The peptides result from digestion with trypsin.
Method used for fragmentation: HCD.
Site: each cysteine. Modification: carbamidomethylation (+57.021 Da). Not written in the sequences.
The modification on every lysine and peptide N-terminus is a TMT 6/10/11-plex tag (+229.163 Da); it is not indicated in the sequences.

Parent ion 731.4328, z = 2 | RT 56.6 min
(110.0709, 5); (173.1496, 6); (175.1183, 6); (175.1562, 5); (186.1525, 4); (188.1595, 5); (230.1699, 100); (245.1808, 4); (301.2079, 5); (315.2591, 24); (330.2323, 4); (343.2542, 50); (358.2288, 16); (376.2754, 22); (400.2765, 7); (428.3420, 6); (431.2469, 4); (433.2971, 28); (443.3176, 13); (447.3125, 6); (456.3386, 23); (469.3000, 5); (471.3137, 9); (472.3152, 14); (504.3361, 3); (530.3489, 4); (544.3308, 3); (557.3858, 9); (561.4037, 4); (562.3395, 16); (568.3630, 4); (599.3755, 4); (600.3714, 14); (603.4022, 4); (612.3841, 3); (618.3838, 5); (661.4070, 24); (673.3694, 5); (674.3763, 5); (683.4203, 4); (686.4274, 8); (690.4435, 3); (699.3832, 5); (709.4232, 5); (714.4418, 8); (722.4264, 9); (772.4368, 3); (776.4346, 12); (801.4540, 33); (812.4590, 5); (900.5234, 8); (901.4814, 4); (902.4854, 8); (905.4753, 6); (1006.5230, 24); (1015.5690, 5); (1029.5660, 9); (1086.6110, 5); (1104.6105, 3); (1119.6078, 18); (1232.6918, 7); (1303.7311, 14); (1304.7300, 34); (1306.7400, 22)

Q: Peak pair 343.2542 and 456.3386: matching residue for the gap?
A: Subtraction gives 113.0844, which matches the residue mass of leucine or isoleucine (L/I) (113.0841).

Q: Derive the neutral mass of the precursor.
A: 1460.851 Da = 2 × (m/z − 1.00728).

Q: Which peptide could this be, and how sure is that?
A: LITEDVQ(deam)GK
How sure: 0.99

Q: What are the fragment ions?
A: 376.2754: y1, 433.2971: y2, 562.3395: y3, 661.4070: y4, 776.4346: y5, 905.4753: y6, 1006.5230: y7, 1119.6078: y8, 343.2542: b1, 456.3386: b2, 557.3858: b3, 686.4274: b4, 801.4540: b5, 900.5234: b6, 1029.5660: b7, 544.3308: y3-H2O, 315.2591: a1, 428.3420: a2, 722.4264: p-H2O(2+), 230.1699: tag ion

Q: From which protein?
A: Small ribosomal subunit protein eS1 (RPS3A, P61247, Homo sapiens), residues 86 to 94 (not unique: other genes encoding it, 2).

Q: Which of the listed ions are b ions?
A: b1, b2, b3, b4, b5, b6 and b7.

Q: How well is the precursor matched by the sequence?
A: The m/z calculates to 731.4319, so the error is +1.3 ppm.

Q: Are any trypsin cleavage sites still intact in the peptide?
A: The peptide contains none.